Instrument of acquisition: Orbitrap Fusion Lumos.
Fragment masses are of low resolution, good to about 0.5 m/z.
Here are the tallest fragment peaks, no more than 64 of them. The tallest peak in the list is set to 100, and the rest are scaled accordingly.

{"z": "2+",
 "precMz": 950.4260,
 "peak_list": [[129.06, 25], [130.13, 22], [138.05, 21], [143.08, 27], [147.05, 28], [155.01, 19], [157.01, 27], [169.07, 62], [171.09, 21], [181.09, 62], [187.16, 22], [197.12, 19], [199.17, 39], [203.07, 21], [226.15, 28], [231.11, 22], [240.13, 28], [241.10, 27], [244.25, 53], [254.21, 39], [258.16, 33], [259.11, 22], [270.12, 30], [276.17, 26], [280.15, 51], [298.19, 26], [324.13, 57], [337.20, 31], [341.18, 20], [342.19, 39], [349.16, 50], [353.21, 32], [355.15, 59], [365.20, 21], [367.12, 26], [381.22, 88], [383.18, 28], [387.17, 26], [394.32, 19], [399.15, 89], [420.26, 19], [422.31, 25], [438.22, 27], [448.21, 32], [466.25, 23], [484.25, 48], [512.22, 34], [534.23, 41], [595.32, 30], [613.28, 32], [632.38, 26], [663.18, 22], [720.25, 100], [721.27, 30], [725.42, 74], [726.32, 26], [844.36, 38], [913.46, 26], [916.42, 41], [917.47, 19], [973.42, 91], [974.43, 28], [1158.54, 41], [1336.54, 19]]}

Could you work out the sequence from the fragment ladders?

Precursor m/z 950.4260 at 2+ works out to 1898.837 Da neutral mass.

y series, C-terminal residue first, counted from water plus a proton (19.018):
y1 147.05: +128.03 = K/Q
y2 276.17: +129.12 = E
y4 534.23: +258.06 = a mass that would fit E + E
y5 663.18: +128.95 = E
y6 720.25: +57.07 = G
y8 916.42: +196.17 = possibly P + V
y9 973.42: +57.00 = G
y11 1158.54: +185.12 = possibly A + N, or G + K/Q
The last y ion falls 741.30 short of MH+, which corresponds to an unread stretch

The b ladder begins at 1.007 (a proton) and is read from the N-terminus:
b2 241.10: +240.09 = possibly C + H
b3 342.19: +101.09 = T
b4 399.15: +56.96 = G
b5 512.22: +113.07 = L/I
b6 613.28: +101.06 = T

Given the precursor mass, the b ion at 613.28 and the y ion at 1158.54 break bonds that are 129.03 apart: E

Combined: <gap 240.09>TGLTE<gap 185.12>G<gap 196.17>GE<gap 258.06>E(K/Q). These steps give only the mass of each gap. L is written for L/I.

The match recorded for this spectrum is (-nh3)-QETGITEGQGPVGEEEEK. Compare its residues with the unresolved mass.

240.09 = (-nh3)-QE (calculated 240.075)
185.12 = GQ (calculated 185.080)
196.17 = PV (calculated 196.121)
258.06 = EE (calculated 258.085)
The peptide's calculated mass is 1898.838 Da.

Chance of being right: 0.99
Assigned peaks: 147.05 (y1), 276.17 (y2), 534.23 (y4), 663.18 (y5), 720.25 (y6), 916.42 (y8), 973.42 (y9), 1158.54 (y11), 241.10 (b2), 342.19 (b3), 399.15 (b4), 512.22 (b5), 613.28 (b6), 129.06 (y1-H2O), 258.16 (y2-H2O), 387.17 (y3-H2O), 324.13 (b3-H2O), 381.22 (b4-H2O), 595.32 (b6-H2O), 484.25 (a5), 721.27 (y6 iso1), 917.47 (y8 iso1), 974.43 (y9 iso1)